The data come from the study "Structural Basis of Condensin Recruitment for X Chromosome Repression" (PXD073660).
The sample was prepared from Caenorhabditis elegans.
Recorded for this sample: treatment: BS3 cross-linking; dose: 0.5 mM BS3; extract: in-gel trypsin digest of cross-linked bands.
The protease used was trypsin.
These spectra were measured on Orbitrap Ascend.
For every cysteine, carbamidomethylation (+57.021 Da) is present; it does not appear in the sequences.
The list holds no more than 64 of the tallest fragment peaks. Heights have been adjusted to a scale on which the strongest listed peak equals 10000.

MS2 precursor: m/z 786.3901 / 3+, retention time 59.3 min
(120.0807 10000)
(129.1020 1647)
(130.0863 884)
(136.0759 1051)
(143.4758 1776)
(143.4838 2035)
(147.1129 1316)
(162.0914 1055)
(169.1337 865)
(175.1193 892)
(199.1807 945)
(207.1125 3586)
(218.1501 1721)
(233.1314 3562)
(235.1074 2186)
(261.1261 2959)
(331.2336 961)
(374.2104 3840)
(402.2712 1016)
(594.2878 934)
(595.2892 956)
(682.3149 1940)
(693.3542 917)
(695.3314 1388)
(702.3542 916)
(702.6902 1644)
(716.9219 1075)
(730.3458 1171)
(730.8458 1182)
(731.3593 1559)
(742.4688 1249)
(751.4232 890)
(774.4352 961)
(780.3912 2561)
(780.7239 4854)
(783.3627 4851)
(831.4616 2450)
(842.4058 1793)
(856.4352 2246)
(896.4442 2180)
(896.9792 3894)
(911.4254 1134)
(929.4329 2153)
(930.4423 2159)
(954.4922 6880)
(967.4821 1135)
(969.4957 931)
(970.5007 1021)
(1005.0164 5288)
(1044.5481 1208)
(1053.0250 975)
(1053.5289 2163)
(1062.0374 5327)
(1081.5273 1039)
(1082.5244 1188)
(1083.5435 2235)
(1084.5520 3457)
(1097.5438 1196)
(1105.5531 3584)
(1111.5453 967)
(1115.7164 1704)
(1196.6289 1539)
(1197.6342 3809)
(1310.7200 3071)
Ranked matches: {"FSNTDMNDSETPKYLLVALAK": "90%"}
Mods: none; Formula: C104H165N25O35S; Precursor mass error: -5.8 ppm; Explained intensity: 48%; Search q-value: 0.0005; Protein match: Condensin complex subunit 1 (dpy-28, Q9U2M1); Organism: Caenorhabditis elegans
Ions assigned:
147.11 y1
218.15 y2
331.23 y3
402.27 y4
1115.72 y10
716.92 y13^2
774.44 y14^2
831.46 y15^2
896.98 y16^2
954.49 y17^2
1005.02 y18^2
1062.04 y19^2
1105.55 y20^2
235.11 b2
129.10 y1-H2O
130.09 y1-NH3
1053.03 y19-H2O^2
1053.53 y19-NH3^2
207.11 a2
780.39 parent-H2O^3
780.72 parent-NH3^3
120.08 F immonium
136.08 Y immonium
Apparently also in the isolation window: HTDILDFSPTFNAITGYNGSGK (3+), giving y7 682.31, b6 695.33, y8 783.36, b7 842.41, y9 896.44, b8 929.43, y10 967.48, y11 1081.53